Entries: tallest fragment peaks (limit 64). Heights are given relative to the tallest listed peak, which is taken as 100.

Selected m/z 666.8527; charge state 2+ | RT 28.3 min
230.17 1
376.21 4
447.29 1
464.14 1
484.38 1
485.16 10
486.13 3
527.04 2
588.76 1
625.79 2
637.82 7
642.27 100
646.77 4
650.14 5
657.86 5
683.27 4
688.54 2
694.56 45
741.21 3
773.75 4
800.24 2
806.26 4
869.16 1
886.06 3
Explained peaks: 376.21: y1 | 464.14: b2 | 527.04: y2 | 650.14: b4 | 657.86: prec-H2O^2+ | 683.27: y3 | 806.26: b5
Likeliest peptide: (tmt)-SFADRC(triox)K(tmt) (40%)
Precursor neutral mass: 1331.691 Da

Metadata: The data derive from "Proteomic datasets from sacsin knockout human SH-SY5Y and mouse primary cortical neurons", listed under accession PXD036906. The biological material was derived from Mus musculus. The proteins had been digested by trypsin. Fragmentation = CID. Fragment m/z values are accurate only to about 0.5.